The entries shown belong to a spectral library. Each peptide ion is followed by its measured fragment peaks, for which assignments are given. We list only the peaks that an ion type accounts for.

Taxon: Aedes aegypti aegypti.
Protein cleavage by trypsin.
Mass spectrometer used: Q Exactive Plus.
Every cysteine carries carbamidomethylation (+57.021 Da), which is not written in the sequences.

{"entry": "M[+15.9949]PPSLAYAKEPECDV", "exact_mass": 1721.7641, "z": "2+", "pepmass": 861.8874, "mz": [102.055,120.048,133.043,136.076,157.097,167.081,181.097,185.092,195.114,199.107,200.139,201.123,217.100,227.084,227.102,233.112,245.095,276.065,278.150,280.165,282.144,298.176,324.137,342.148,369.212,387.132,393.143,395.228,429.179,434.240,478.265,492.244,502.159,524.253,542.264,543.770,549.304,603.309,613.299,619.238,712.360,748.280,758.354,783.399,788.370,829.893,830.394,847.408,852.881,876.375,947.411,957.493,1040.543,1086.536,1104.538,1110.476,1181.509,1294.595,1381.639,1478.681,1479.679], "h": [6,9,6,12,12,10,53,17,6,12,7,6,81,12,25,8,32,22,8,14,6,16,12,10,15,13,34,9,9,6,8,7,26,9,8,7,11,9,15,100,8,7,7,7,36,19,34,8,6,26,35,8,13,13,11,37,39,14,14,38,39], "ion": ["imm. E","a1+","imm. C(cam)","imm. Y","int. PS-CO","int. PS-H2O","b2-CH4SO+","int. PS","int. PP","int. EP-CO","int. AK","int. SL","a2+","b2-H2O+","int. EP","y2+","b2+","int. CD","b3-CH4SO+","int. PSL-H2O","int. PPS","int. PSL","b3-H2O+","b3+","int. PSLA","int. PEC","y3+","int. PPSL","b4+","int. AYAK","b5-CH4SO+","int. YAKE","int. PECD","b5-H2O+","b5+","b10-H2O++","b6-CH4SO+","int. PSLAYA","b6+","y5+","b7-CH4SO+","y6+","b7-H2O+","b8-CH4SO+","y14++","p-CH4SO++","p-CH4SO++ isotope","b8+","p-H2O++","y7+","y8+","b9-H2O+","b10-CH4SO+","b10-H2O+","b10+","y9+","y10+","y11+","y12+","y13+","y13+ isotope"]}
Estimated confidence: 99%

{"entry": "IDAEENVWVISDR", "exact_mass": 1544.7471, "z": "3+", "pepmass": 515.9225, "mz": [102.055,112.087,158.092,159.092,173.092,175.119,185.165,186.125,187.071,201.087,201.123,203.066,213.159,214.118,226.082,229.118,241.082,244.092,245.634,258.160,259.092,273.119,286.155,290.145,300.155,316.113,325.149,330.130,343.163,355.124,360.151,373.135,377.177,379.695,401.202,429.198,444.170,445.156,472.254,473.238,490.261,558.240,571.320,572.306,589.330,655.259,672.281,754.328,758.380,771.350,775.408,874.472,957.430,988.516], "h": [3,2,5,100,3,37,6,3,4,6,8,2,3,4,2,11,2,5,2,10,4,6,5,4,5,5,2,3,3,4,10,4,29,4,1,4,3,6,2,3,74,4,1,2,73,4,10,3,2,11,41,3,1,3], "ion": ["imm. E","imm. R-NH3","y1-NH3+","imm. W","int. AE-CO","y1+","int. VI-CO","int. NV-CO","int. DA","int. AE","a2+","int. SD","int. VI","int. NV","int. EN-H2O","b2+","int. EE-H2O","int. EN","y4++","int. VW-CO","int. EE","y2-NH3+","int. VW","y2+","b3+","int. DAE","int. ENV-H2O","int. AEE","int. ENV","int. EEN-H2O","y3-NH3+","int. EEN","y3+","y6-NH3++","a4+","b4+","int. AEEN","int. DAEE","y4-H2O+","y4-NH3+","y4+","b5+","y5-H2O+","y5-NH3+","y5+","b6-NH3+","b6+","b7-NH3+","y6-NH3+","b7+","y6+","y7+","b8+","y8+"]}
Estimated confidence: 99%

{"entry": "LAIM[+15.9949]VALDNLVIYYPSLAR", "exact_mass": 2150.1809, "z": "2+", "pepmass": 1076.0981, "mz": [136.076,157.133,173.128,175.119,185.128,201.123,219.116,228.134,246.156,247.111,261.127,298.212,318.148,332.164,360.195,431.233,445.247,480.318,543.326,551.355,587.360,615.355,689.358,706.388,869.451,957.508,982.535,1053.566,1070.589,1081.603,1169.668,1194.687,1308.730,1423.757,1536.843,1607.879,1706.951,1789.983], "h": [32,7,12,24,19,13,14,6,9,16,28,30,18,33,20,39,45,12,100,15,8,33,7,60,79,10,83,7,16,68,6,20,40,60,57,65,28,6], "ion": ["imm. Y","a2+","int. SL-CO","y1+","b2+","int. SL","int. M[+15.9949]V-CO","int. NL","y2+","int. M[+15.9949]V","int. IM[+15.9949]","b3+","int. M[+15.9949]VA","int. AIM[+15.9949]","int. IM[+15.9949]V","int. AIM[+15.9949]V","b4+","b5-CH4SO+","y5+","b6-CH4SO+","a6+","b6+","y6-NH3+","y6+","y7+","b9+","y8+","b10-NH3+","b10+","y9+","b11+","y10+","y11+","y12+","y13+","y14+","y15+","y16-CH4SO+"]}
Estimated confidence: 99%

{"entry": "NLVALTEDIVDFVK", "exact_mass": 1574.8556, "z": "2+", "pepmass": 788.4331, "mz": [120.081,129.102,130.086,143.118,147.113,157.134,171.112,185.128,185.165,200.139,201.123,211.107,213.159,215.139,228.134,229.117,231.096,246.181,263.103,268.165,284.196,286.175,299.207,309.191,310.175,327.202,346.124,358.161,362.170,370.244,381.212,385.244,393.249,398.239,443.214,459.208,461.238,494.297,508.276,511.323,607.344,616.330,720.429,724.389,835.454,839.418,946.488,964.496,1065.544,1160.618,1178.628,1231.652,1249.666,1348.734], "h": [7,4,3,3,8,2,7,2,2,100,2,2,3,2,80,2,2,5,2,8,5,2,6,6,9,64,6,2,4,2,4,2,13,19,2,7,1,1,18,3,13,2,10,2,11,1,2,15,36,2,24,4,48,20], "ion": ["imm. F","y1-H2O+","y1-NH3+","int. VA-CO","y1+","int. AL-CO","int. VA","int. AL","int. LV-CO","a2+","int. DI-CO","b2-NH3+","int. LV","int. LT","b2+","int. DI","int. TE","y2+","int. DF","int. ALT-H2O","int. LVA","int. ALT","a3+","b3-H2O+","b3-NH3+","b3+","int. TED","int. EDI","int. VDF","a4+","b4-NH3+","int. VALT","y3+","b4+","int. DIVD","int. LTED","int. VDFV","b5-NH3+","y4+","b5+","y5+","y11-H2O++","y6+","b7-NH3+","y7+","b8-NH3+","y8-H2O+","y8+","y9+","y10-H2O+","y10+","y11-H2O+","y11+","y12+"]}
Estimated confidence: 99%

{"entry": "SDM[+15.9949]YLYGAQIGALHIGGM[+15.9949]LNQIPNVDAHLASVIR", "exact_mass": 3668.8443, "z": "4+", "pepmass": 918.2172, "mz": [101.071,110.071,136.076,175.119,257.124,311.171,332.090,350.101,370.209,420.186,424.190,426.133,426.197,474.308,485.170,495.154,513.164,545.340,562.247,598.253,608.237,626.248,646.359,658.425,702.899,789.301,795.488,866.526,961.197,964.523,981.545,1015.546,1080.627,1136.105,1194.656,1256.680,1291.711,1404.799], "h": [9,6,72,11,9,4,4,39,3,6,7,3,4,4,14,4,23,9,6,11,4,13,51,7,5,4,7,10,3,3,13,4,4,4,5,4,100,4], "ion": ["imm. Q","imm. H","imm. Y","y1+","int. GAQ","int. PNV","b3-H2O+","b3+","int. GAQI","int. YGAQ","int. M[+15.9949]YL","int. DM[+15.9949]Y","int. PNVD","y4+","a4+","b4-H2O+","b4+","y5+","b5-CH4SO+","a5+","b5-H2O+","b5+","y12++","y6+","y13++","b6+","y7+","y8+","y28+++","y9-NH3+","y9+","y29+++","y10+","y21++","y11+","y24++","y12+","y13+"]}
Estimated confidence: 99%

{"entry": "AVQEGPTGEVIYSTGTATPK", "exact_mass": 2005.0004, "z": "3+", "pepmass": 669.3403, "mz": [101.071,102.055,129.102,130.086,136.076,143.118,147.113,171.113,187.071,199.107,223.107,226.154,228.134,238.118,244.165,249.159,251.102,256.129,258.108,277.154,286.139,299.171,313.149,315.130,329.181,331.160,345.213,357.176,385.171,398.239,414.197,428.215,467.227,484.243,485.234,517.299,574.319,657.356,675.367,740.357,744.388,762.399,851.383,869.398,907.447,925.461,950.458,951.449,968.465,1020.532,1038.545,1081.557,1137.612], "h": [23,10,11,6,100,28,11,22,9,5,8,11,5,4,65,12,5,8,14,5,5,17,6,6,10,4,22,5,18,4,4,9,4,9,10,7,40,6,35,5,12,76,9,40,14,84,8,8,31,6,25,10,5], "ion": ["imm. Q","imm. E","y1-H2O+","y1-NH3+","imm. Y","a2+","y1+","b2+","int. EG","int. PT","int. YS-CO","y2-H2O+","int. VQ","int. GPT-H2O","y2+","int. IY-CO","int. YS","int. GPT","int. QE","int. IY","int. GEV","b3+","int. GPTG","int. QEG","y7-H2O++","int. TGTA","y3+","int. VQE","int. EGPT","y4-H2O+","int. VQEG","b4+","b5-H2O+","int. PTGEV","b5+","y5+","y6+","y7-H2O+","y7+","b8+","y8-H2O+","y8+","b9-H2O+","b9+","y9-H2O+","y9+","b10-H2O+","b10-NH3+","b10+","y10-H2O+","y10+","b11+","y11+"]}
Estimated confidence: 99%